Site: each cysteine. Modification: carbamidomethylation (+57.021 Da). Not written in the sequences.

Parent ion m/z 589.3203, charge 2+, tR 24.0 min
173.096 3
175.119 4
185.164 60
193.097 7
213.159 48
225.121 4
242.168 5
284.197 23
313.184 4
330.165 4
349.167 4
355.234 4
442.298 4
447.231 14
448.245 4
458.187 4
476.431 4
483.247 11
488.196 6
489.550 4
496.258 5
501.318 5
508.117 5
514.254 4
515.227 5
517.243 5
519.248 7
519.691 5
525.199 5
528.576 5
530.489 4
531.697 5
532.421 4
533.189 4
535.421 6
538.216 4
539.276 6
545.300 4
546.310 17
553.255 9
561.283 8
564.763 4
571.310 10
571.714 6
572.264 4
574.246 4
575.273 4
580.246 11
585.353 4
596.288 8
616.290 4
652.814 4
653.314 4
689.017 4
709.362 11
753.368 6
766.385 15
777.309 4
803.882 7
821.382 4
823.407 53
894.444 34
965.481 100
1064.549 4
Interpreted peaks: 965.481 y10+, 185.164 a2+, 823.407 y8+, 213.159 b2+, 894.444 y9+, 284.197 b3+, 766.385 y7+, 447.231 y4+, 709.362 y6+, 483.247 y10++, 355.234 b4+, 1064.549 y11+, 175.119 y1+
Top candidate: IVAAGGYVTNGR
Estimated probability: 99%
Protein match: protein-serine/threonine phosphatase (TGME49_232340, S8F5Y7)
Species: Toxoplasma gondii
Measured neutral mass: 1176.626 Da

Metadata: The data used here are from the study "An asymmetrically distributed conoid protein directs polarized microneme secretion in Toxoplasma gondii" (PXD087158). The specimen is from Toxoplasma gondii ME49. Proximity-labelling proteomics in Toxoplasma gondii to map protein neighbourhoods of the inner conoid. CF5-TurboID samples were compared with cytosolic TurboID controls, and N- and C-terminal ICAT TurboID fusions were compared with matching controls, with two to three biological replicates each. Conditions of this sample: extract: streptavidin enrichment of biotinylated proteins, in-gel tryptic digest. Digested with trypsin.